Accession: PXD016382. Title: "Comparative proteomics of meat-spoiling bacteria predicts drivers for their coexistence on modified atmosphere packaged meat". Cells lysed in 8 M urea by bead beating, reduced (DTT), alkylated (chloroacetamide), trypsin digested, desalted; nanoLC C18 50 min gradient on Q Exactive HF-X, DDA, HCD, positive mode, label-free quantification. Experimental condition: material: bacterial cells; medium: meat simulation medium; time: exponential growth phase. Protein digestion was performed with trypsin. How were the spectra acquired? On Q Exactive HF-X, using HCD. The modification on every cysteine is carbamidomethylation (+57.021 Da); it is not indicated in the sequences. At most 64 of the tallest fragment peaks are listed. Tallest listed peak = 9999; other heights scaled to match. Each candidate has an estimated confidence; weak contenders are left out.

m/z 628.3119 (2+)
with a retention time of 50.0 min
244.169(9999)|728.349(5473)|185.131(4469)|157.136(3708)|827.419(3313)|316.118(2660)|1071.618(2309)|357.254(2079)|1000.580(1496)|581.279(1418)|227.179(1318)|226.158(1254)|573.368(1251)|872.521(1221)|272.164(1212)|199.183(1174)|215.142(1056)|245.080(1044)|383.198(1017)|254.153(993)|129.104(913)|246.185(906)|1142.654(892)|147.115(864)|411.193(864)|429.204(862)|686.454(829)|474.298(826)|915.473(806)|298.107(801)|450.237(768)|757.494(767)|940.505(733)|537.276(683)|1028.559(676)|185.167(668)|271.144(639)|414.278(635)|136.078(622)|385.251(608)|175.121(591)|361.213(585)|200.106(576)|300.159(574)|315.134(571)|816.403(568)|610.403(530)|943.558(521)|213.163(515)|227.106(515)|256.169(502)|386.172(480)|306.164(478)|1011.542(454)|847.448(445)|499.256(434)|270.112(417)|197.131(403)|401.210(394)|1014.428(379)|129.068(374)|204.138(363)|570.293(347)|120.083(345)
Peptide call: EDALVFMSTSR (secure)
Modifications: none; Chemical formula: C53H86N14O19S; Theoretical neutral mass: 1254.5914 Da; Explained intensity: 27%; Cleavages seen: 7 of 10; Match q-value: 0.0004; Stretches of unproven order: E1-D2, S8-S10
Peak labels: y6 = 728.349, y7 = 827.419, b3 = 316.118, y5 = 581.279, b2 = 245.080, b4-H2O = 411.193, b4 = 429.204, b3-H2O = 298.107, y4 = 450.237, y8 = 940.505, y1 = 175.121, int DAL = 300.159, y9 = 1011.542, a4 = 401.210, immonium F = 120.083